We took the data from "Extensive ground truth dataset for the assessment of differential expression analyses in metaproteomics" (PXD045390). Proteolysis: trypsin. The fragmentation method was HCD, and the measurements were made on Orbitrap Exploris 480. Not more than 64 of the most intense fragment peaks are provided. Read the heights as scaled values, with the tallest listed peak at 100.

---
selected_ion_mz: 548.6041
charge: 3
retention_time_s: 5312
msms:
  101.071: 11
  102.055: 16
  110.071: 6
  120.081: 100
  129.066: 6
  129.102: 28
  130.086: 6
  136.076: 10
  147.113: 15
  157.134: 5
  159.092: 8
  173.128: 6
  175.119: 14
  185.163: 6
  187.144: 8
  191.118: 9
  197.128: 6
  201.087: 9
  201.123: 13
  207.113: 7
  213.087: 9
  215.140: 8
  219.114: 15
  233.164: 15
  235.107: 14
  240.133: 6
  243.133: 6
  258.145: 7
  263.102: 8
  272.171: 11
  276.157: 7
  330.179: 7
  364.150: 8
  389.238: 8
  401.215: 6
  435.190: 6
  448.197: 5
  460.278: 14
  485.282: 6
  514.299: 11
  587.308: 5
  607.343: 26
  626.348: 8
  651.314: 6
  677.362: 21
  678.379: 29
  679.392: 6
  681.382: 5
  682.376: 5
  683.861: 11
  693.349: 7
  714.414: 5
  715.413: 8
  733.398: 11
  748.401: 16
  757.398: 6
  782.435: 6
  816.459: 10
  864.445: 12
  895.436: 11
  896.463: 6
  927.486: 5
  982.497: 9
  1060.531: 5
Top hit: M(+15.99)VKEFEDAAFALEK [confident]
Mods: oxidation on M1; Monoisotopic mass: 1642.7913 Da; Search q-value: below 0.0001; Order taken from the database: M1-F5
Assignments:
* 147.113 = y1
* 276.157 = y2
* 389.238 = y3
* 460.278 = y4
* 607.343 = y5
* 678.379 = y6
* 864.445 = y8
* 651.314 = b5
* 448.197 = b7 2+
* 129.102 = y1-H2O
* 130.086 = y1-NH3
* 258.145 = y2-H2O
* 219.114 = a2
* 102.055 = Imm-E
* 120.081 = Imm-F
Likely interfering peptide: LSFAYIEPR [z=2] - y1 175.119, b2 201.123, y2 272.171, y3 401.215, y4 514.299, y5 677.362, y6 748.401, y8 982.497